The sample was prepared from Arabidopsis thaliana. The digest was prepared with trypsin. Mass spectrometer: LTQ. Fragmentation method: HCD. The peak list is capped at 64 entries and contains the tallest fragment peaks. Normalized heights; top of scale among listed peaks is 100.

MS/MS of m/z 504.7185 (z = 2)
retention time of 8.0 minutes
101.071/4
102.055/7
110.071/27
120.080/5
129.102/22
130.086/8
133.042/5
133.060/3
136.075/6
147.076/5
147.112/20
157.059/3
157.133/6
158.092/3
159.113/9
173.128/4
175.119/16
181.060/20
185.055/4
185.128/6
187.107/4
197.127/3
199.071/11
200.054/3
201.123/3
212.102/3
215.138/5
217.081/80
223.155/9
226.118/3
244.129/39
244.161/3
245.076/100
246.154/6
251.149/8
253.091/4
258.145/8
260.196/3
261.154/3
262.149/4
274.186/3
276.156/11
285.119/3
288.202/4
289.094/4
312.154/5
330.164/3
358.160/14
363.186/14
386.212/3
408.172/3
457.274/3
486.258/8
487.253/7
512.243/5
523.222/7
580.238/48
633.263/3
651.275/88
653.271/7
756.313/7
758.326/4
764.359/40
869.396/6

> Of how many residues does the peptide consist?
9 residues.

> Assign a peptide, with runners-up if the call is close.
DEIAGC(+57.02)SEK
Probability correct: 0.99
Could also be: none found

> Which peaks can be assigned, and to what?
* 102.055 = immonium E
* 129.102 = y1-H2O
* 130.086 = y1-NH3
* 133.042 = immonium C(cam)
* 147.112 = y1
* 157.133 = int IA-CO
* 185.128 = int IA
* 217.081 = a2
* 245.076 = b2
* 258.145 = y2-H2O
* 276.156 = y2
* 289.094 = int AGC(+57.02)
* 330.164 = a3
* 358.160 = b3
* 363.186 = y3
* 523.222 = y4
* 580.238 = y5
* 633.263 = y6-H2O
* 651.275 = y6
* 764.359 = y7

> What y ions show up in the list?
y1, y2, y3, y4, y5, y6 and y7.

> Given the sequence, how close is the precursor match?
From the calculated m/z, 504.7188, an error of -0.5 ppm follows.